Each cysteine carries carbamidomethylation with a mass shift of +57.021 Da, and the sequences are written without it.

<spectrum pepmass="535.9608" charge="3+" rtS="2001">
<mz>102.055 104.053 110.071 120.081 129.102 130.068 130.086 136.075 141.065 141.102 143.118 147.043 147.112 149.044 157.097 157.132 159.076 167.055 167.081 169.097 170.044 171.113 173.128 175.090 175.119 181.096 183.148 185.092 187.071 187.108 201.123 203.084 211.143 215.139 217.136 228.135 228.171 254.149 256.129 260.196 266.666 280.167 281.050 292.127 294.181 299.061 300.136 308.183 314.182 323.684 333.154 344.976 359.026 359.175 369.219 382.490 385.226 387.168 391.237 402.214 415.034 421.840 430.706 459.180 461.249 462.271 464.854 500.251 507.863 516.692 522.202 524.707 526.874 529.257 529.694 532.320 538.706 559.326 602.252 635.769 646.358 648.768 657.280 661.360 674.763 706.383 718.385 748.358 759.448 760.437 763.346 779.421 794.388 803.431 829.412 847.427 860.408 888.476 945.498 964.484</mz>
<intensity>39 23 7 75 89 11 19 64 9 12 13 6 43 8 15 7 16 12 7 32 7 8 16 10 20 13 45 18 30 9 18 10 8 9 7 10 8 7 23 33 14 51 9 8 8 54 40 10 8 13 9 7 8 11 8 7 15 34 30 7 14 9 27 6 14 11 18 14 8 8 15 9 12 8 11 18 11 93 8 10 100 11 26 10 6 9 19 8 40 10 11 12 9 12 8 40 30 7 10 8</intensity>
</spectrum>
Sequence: VKGGAFTGEISPAMIK
Confidence in the match: firm
Mods: none
Intensity explained: 48%
Bond coverage: 10 of 15
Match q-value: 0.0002
Order not fixed by the main ion series: V1-K2, G3-T7
What each peak is:
mz,ion
147.112,y1
260.196,y2
391.237,y3
462.271,y4
559.326,y5
280.167,y5^2+
646.358,y6
323.684,y6^2+
759.448,y7
888.476,y8
945.498,y9
228.171,b2
661.360,b7
718.385,b8
847.427,b9
129.102,y1-18
130.086,y1-17
211.143,b2-17
829.412,b9-18
803.431,precursor^2+
256.129,internal SPA
300.136,internal PAM
314.182,internal KGGA
333.154,internal GGAF
387.168,internal SPAM
102.055,imm E
104.053,imm M
120.081,imm F

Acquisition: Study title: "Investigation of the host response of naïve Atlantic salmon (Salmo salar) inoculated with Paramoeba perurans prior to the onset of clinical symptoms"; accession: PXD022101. The sample comes from Salmo salar. Recorded for this sample: material: blood serum. enzyme=trypsin. Spectra from Q Exactive, fragmentation method HCD.